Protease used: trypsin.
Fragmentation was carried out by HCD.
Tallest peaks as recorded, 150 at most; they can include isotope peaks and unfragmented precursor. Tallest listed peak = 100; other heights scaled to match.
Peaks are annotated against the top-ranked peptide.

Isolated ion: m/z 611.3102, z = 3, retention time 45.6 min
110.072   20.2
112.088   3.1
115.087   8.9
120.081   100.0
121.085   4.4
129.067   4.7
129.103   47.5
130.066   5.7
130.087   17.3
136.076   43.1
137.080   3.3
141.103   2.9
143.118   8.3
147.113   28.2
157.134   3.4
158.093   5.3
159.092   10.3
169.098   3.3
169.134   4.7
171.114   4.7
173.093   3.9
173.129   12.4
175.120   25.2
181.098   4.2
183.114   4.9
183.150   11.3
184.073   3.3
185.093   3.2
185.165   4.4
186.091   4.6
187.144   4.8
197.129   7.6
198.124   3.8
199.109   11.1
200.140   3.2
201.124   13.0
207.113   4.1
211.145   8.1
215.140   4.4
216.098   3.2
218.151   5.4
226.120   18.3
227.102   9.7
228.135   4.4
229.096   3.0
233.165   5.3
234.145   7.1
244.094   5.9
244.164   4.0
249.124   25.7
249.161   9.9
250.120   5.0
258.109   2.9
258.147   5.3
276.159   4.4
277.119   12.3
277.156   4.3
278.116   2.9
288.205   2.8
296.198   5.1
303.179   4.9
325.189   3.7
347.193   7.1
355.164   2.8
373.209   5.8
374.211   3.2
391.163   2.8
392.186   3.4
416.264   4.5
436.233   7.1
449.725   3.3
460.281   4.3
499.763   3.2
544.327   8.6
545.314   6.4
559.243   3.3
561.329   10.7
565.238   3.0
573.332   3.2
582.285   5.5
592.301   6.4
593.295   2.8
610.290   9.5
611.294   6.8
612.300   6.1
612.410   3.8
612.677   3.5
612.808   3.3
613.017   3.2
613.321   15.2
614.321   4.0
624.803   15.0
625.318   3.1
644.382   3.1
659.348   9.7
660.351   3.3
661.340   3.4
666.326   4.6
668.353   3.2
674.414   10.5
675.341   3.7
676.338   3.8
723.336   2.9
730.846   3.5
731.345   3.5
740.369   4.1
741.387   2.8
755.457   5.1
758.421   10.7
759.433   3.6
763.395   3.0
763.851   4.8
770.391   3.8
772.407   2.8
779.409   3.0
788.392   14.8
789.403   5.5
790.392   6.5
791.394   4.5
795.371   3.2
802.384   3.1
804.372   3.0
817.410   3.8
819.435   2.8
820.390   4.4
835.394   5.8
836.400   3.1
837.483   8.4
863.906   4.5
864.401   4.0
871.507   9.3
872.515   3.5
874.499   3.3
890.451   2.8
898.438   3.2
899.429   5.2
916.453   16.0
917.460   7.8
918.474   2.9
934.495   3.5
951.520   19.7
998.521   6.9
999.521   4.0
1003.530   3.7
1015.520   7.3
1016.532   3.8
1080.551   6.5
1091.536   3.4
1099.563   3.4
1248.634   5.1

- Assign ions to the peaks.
  imm R-NH3 112.088 | imm Y 136.076 | imm Y iso1 137.080 | y1-NH3 158.093 | a2 173.129 | y1 175.120 | b2-H2O 183.114 | b2 201.124 | b3-H2O 296.198 | y2 303.179 | PQV internal 325.189 | IYD internal 392.186 | y3 416.264 | y7-H2O++ 449.725 | y4 544.327 | b5 592.301 | y5 659.348 | y5 iso1 660.351 | y6 788.392 | b7 817.410 | y7-H2O 898.438 | y7-NH3 899.429 | y7 916.453 | y7 iso1 917.460 | y8 1015.520 | y8 iso1 1016.532

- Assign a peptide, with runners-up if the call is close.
  LSIYDPQVQEDQIQR (confident)

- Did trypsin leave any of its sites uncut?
  Missed cleavages: none.

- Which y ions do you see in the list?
  y1, y2, y3, y4, y5, y6, y7 and y8.